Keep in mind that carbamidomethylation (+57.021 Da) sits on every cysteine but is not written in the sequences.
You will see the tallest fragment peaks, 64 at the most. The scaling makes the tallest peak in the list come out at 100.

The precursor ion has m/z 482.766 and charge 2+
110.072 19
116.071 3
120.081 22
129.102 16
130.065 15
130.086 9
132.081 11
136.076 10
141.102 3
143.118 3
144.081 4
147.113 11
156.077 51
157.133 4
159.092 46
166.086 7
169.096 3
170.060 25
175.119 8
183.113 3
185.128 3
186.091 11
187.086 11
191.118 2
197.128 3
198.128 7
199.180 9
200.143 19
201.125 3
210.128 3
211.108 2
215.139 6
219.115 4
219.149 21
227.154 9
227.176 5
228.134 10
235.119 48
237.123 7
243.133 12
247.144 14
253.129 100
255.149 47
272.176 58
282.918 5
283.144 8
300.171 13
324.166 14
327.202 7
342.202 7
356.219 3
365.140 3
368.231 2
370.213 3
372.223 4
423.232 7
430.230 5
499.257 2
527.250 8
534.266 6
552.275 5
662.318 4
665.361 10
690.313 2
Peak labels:
156.077: y1 +H
253.129: y2 +P
324.166: y3 +A
423.232: y4 +V
552.275: y5 +E
665.361: y6 +L
300.171: b2 +WL
235.119: y2-H2O
534.266: y5-H2O
272.176: a2
141.102: int AP-CO
169.096: int AP
199.180: int LL-CO
215.139: int LE-CO
227.176: int LL
243.133: int LE
342.202: int LEV
356.219: int LLE
110.072: immonium H
159.092: immonium W
Suggested sequence: WLLEVAPH
Est. probability: 99%
PTMs: none
Elemental formula: C47H69N11O11
Calculated mass: 963.5178 Da
Matched intensity: 53%
Bond coverage: 6 of 7
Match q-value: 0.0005
Measured neutral mass: 963.517 Da
Peptide ends: one end was not made by the enzyme
Order not fixed by the main ion series: W1-L2

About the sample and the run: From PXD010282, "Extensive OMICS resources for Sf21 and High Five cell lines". Species listed for the study: Spodoptera frugiperda and Trichoplusia ni. Sample conditions: strain: Sf21; material: cells; extract: tryptic peptides, high pH reversed-phase prefractionated; method: MaxQuant Andromeda peak list, HCD FTMS. Digestion: trypsin. Charge deconvolution was applied to those fragments whose charge was readable.